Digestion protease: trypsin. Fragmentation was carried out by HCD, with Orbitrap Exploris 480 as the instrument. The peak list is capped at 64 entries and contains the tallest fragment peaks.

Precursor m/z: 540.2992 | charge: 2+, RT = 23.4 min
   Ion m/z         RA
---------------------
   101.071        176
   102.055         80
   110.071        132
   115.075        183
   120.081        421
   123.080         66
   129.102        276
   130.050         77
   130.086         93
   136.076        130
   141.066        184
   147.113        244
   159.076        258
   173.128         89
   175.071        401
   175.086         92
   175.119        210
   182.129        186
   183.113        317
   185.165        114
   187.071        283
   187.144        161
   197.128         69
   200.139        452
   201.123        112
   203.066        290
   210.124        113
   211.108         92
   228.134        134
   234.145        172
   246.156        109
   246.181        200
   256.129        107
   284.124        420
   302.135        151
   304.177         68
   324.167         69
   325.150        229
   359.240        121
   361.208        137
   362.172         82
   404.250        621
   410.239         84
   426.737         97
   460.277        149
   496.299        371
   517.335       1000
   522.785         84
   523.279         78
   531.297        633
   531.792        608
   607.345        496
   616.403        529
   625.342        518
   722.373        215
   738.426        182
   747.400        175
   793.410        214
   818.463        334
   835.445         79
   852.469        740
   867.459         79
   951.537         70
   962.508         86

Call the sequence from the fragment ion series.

A precursor at m/z 540.2992 with charge 2+ means a neutral mass of 1078.584 Da.

y series | from C-terminus | start H2O + H+ (19.018):
y1 175.119: +156.101 = R
y2 246.156: +71.037 = A
y3 359.240: +113.084 = L/I
y4 496.299: +137.059 = H
y5 625.342: +129.043 = E
y6 738.426: +113.084 = L/I
y7 852.469: +114.043 = N
y8 951.537: +99.068 = V
From the last y ion up to MH+: 128.05 = Q

The assignment is QVNIEHLAR, and calculation gives its mass as 1078.588 Da. The steps do not tell L from I, so the letters chosen there are not shown by the ladders.

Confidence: 0.99
Peak identities: {"175.119": "y1", "246.156": "y2", "359.240": "y3", "496.299": "y4", "625.342": "y5", "738.426": "y6", "852.469": "y7", "426.737": "y7 2+", "951.537": "y8", "228.134": "b2", "835.445": "y7-NH3", "210.124": "b2-H2O", "211.108": "b2-NH3", "324.167": "b3-H2O", "325.150": "b3-NH3", "101.071": "a1", "200.139": "a2", "531.297": "parent-H2O 2+", "531.792": "parent-NH3 2+", "102.055": "immonium E", "110.071": "immonium H"}